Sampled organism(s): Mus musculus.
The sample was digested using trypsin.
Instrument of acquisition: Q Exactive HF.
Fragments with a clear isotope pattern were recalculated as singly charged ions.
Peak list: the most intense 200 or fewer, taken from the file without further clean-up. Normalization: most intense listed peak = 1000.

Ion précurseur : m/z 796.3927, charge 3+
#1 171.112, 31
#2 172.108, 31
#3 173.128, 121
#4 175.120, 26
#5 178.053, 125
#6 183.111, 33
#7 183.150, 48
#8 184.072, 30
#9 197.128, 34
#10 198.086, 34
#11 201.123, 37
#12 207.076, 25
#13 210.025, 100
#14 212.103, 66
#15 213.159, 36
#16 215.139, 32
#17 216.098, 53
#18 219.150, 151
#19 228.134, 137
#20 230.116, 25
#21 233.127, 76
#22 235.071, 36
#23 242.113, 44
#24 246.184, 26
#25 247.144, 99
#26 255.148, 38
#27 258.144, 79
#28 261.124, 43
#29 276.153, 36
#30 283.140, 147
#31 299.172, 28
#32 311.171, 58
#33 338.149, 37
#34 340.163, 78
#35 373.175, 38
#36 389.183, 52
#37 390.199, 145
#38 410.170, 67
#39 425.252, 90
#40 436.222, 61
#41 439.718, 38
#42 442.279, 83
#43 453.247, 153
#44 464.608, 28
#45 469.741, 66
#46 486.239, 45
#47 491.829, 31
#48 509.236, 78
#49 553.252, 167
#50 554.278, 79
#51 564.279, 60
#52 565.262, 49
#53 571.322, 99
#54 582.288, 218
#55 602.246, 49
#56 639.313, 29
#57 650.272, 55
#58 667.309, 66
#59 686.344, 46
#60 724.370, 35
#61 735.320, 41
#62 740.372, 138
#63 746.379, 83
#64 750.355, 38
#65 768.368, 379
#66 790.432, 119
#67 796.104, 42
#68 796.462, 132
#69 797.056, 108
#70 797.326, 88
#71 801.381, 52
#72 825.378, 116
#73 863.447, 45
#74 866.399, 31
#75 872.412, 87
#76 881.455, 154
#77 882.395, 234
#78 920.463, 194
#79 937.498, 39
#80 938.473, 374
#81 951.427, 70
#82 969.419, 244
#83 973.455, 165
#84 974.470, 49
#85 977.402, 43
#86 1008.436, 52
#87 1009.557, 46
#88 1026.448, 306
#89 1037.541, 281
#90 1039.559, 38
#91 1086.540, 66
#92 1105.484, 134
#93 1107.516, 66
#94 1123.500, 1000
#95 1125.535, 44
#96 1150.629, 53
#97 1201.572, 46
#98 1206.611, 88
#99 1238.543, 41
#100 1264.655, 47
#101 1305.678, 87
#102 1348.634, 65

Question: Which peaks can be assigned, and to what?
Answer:
ion	m/z
y11	1123.50
b7	768.37
b9	938.47
y10	1026.45
b10	1037.54
y9	969.42
y8	882.40
b6	582.29
b9-H2O	920.46
y4	553.25
b8	881.46
b5	453.25
b3	283.14
y3	390.20
a7	740.37
internal IN	228.13
y11-H2O	1105.48
y7	825.38
a5	425.25
y2-H2O	258.14
b4	340.16
y9-H2O	951.43
y5	667.31
internal NP	212.10
b5-NH3	436.22
b6-H2O	564.28
y5-NH3	650.27
internal TN	216.10
b11	1150.63
y10-H2O	1008.44
b6-NH3	565.26
b12	1264.66
b8-H2O	863.45
internal PGS	242.11
y3-NH3	373.18
b7-H2O	750.36
a3	255.15
y2	276.15
internal VI	213.16
internal TN-H2O	198.09
internal GL	171.11
internal QGL	299.17

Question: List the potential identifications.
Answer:
- PGQGLEWIGVINPGSGGTNYNEK [very strong]

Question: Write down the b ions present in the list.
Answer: b3, b4, b5, b6, b7, b8, b9, b10, b11 and b12.